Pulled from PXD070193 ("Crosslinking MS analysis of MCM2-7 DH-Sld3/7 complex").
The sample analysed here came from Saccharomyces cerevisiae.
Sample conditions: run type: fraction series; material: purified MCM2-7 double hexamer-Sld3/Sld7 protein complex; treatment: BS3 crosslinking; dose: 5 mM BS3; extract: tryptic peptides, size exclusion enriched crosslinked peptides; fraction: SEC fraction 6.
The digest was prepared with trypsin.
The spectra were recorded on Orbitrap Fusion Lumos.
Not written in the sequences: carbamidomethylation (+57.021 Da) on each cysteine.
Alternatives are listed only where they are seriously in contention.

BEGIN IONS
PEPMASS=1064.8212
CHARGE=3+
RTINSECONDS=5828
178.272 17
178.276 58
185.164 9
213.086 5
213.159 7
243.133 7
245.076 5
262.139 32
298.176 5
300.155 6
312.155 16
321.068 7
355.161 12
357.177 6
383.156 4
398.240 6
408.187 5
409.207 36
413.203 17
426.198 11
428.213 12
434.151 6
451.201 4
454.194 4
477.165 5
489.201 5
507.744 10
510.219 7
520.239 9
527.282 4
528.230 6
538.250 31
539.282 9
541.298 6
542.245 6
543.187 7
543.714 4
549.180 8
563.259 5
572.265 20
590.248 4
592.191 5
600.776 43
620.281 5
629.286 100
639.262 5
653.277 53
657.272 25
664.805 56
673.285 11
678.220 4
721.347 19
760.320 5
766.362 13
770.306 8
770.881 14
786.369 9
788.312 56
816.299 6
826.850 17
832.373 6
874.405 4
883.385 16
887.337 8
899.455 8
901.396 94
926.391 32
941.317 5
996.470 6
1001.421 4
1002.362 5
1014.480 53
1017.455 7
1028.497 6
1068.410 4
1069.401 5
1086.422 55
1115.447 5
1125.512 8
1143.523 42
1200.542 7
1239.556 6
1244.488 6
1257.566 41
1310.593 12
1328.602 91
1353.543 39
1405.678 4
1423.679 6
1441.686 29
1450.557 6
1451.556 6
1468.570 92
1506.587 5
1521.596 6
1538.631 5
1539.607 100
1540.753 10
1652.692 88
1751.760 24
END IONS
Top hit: DPVTDEMILEGGALVLADN[-17.0265]GICCIDEFDK (tentative, 60%); PDVTDEMILEGGALVLADN[-17.0265]GICCIDEFDK (doubtful, 15%)
Annotated peaks, taking the likeliest candidate:
185.16	int(LV-CO)
213.09	b2
213.16	int(LV)
243.13	int(LE)
245.08	int(DE)
262.14	y2
298.18	int(PVT)
300.16	int(LEG)
312.16	b3
321.07	int(CC)
357.18	int(LEGG)
383.16	int(DN[-17.0265]GI)
409.21	y3
413.20	b4
434.15	int(ICC)
477.17	int(TDEM)
489.20	int(DEMI)
510.22	b5-H2O
520.24	y4-H2O
528.23	b5
538.25	y4
542.25	int(PVTDE)
543.71	y8(2+)
549.18	int(CCID)
639.26	b6-H2O
653.28	y5
657.27	b6
673.29	int(PVTDEM)
760.32	a7
766.36	y6
770.31	y13(2+)
788.31	b7
826.85	y14(2+)
883.39	b8-H2O
901.40	b8
926.39	y7
996.47	b9-H2O
1014.48	b9
1068.41	y8-H2O
1069.40	y8-NH3
1086.42	y8
1125.51	b10-H2O
1143.52	b10
1200.54	b11
1239.56	b12-H2O
1257.57	b12
1310.59	b13-H2O
1328.60	b13
1353.54	y11
1423.68	b14-H2O
1441.69	b14
1450.56	y12-H2O
1451.56	y12-NH3
1468.57	y12
1521.60	y13-H2O
1539.61	y13
1540.75	b15
1652.69	y14
1751.76	y15